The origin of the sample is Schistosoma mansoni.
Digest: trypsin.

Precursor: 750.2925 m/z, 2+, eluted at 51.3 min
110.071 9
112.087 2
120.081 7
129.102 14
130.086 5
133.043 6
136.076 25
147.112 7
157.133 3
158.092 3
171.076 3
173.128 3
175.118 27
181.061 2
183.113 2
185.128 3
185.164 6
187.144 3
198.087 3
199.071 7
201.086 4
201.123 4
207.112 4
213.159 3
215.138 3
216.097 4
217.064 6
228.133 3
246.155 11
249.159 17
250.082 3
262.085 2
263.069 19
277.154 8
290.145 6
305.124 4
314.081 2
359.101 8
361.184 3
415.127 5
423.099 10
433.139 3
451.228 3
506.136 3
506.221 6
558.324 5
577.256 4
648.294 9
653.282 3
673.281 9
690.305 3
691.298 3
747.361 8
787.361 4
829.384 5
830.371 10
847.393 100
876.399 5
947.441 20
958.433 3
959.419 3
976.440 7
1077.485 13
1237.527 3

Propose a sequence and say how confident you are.
M[+15.9949]DC[+57.0215]TEPPFSEDR, probability 0.99

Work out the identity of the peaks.
112.087 (imm R-NH3), 120.081 (imm F), 133.043 (imm C(cam)), 158.092 (y1-NH3+), 175.118 (y1+), 199.071 (b2-CH4SO+), 262.085 (int(C[+57.0215]T)), 263.069 (b2+), 290.145 (y2+), 359.101 (b3-CH4SO+), 423.099 (b3+), 506.136 (b4-H2O+), 506.221 (y4+), 653.282 (y5+), 673.281 (int(PPFSED)), 829.384 (y7-H2O+), 830.371 (y7-NH3+), 847.393 (y7+), 958.433 (y8-H2O+), 959.419 (y8-NH3+), 976.440 (y8+), 1077.485 (y9+), 1237.527 (y10+)

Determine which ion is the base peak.
m/z 847.393 represents y7+, namely the last 7 residues (PPFSEDR), charge 1+.

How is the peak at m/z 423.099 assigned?
You are looking at b3+ at m/z 423.099, which corresponds to the first 3 residues (MDC), charge 1+.